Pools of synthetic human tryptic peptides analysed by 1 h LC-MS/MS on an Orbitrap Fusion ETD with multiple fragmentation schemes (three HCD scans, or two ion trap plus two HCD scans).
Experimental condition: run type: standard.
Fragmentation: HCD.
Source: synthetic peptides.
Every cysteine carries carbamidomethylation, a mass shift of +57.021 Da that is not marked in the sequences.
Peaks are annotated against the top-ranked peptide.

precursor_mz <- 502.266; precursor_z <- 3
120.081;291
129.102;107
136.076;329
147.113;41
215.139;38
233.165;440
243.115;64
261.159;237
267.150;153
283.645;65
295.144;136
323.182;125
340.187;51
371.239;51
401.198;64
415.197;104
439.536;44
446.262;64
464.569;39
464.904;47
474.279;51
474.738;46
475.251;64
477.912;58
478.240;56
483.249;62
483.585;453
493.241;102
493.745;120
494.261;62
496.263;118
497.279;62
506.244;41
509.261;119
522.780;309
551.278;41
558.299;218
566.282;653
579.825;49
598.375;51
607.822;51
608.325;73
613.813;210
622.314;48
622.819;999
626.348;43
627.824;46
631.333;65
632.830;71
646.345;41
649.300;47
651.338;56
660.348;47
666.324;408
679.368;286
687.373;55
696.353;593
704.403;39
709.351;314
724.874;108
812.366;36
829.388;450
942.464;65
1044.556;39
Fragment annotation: 147.113 (y1 +K), 1044.556 (y8), 522.780 (y8(2+)), 622.819 (y10(2+) +EA), 696.353 (y11(2+) +F), 464.569 (y11(3+)), 261.159 (b2 +LF), 129.102 (y1-H2O), 613.813 (y10-H2O(2+)), 233.165 (a2), 496.263 (precursor-H2O(3+)), 267.150 (internal FF-CO), 295.144 (internal FF), 120.081 (imm F), 136.076 (imm Y), 464.904 (y11(3+) isotope)
Sequence: LFEAPSFFQKYK (prob. 0.90)
PTMs: none
Explained intensity: 43%
Bond coverage: 4 of 11